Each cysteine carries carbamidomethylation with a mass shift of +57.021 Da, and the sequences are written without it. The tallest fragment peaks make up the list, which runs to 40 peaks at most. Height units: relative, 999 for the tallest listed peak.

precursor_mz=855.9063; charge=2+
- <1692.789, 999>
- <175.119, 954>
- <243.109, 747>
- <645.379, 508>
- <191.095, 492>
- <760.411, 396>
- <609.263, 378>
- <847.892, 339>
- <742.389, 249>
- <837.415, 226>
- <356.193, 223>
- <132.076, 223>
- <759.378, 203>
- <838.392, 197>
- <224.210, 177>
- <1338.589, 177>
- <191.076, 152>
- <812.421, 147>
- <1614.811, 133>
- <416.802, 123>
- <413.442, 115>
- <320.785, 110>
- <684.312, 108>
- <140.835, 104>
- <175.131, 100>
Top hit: NQLTSYEDDGRGTVR (0.90)
PTMs: none
Molecular formula: C69H111N23O28
Precursor error: +0.7 ppm
Bonds covered: 5 of 14
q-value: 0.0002
Taxon: Streptomyces rimosus
Measured neutral mass: 1709.798 Da
Marked peaks: 175.12 y_1, 645.38 y_6, 760.41 y_7, 243.11 b_2, 356.19 b_3, 1338.59 y_12-NH3

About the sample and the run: The sample was obtained from Streptomyces rimosus subsp. rimosus. Experimental condition: material: cells. Proteolysis was carried out with trypsin. Mass spectrometer used: Q Exactive HF. Peaks come from MaxQuant's processed lists, in which most multiply charged fragments are given as 1+.